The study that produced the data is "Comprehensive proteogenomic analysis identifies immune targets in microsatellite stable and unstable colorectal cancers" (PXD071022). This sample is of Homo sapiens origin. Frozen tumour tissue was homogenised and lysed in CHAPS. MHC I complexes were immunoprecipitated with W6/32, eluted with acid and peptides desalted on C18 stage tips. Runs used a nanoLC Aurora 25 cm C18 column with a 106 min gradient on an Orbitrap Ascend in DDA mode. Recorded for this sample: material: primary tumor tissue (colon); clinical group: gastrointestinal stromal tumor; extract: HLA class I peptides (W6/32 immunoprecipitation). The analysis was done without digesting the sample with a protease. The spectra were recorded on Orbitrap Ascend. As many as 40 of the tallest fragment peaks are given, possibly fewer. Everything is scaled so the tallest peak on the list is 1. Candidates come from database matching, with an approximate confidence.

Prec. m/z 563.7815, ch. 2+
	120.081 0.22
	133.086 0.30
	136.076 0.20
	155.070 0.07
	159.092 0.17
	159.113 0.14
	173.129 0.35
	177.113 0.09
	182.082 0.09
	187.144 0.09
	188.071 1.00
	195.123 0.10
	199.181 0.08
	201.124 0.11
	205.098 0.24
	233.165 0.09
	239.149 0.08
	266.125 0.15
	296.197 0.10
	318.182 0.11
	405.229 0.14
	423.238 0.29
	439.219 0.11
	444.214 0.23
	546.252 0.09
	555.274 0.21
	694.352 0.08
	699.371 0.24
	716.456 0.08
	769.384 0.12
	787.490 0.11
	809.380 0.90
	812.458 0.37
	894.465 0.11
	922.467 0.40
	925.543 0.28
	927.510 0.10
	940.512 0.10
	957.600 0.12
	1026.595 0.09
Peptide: HQLDSIDLW (confidence 98%)
Modifications: none | Calculated monoisotopic mass: 1125.5455 Da | Intensity explained: 27% | Backbone bonds with an ion: 4 of 8 | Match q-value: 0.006 | Protein match: Neurofibromin (NF1, P21359) | Observed mass: 1125.548 Da | Order not shown by the fragments: H1-Q2, L3-I6
Assigned peaks: 205.098 y1 +W, 318.182 y2 +L, 266.125 b2 +HQ, 694.352 b6, 809.380 b7 +D, 922.467 b8 +L, 894.465 a8, 159.092 imm. W
Probable co-eluting peptide: VTIIFIYEK [z=2] - 201.124 b2, 439.219 y3, 699.371 y5, 812.458 y6, 925.543 y7, 1026.595 y8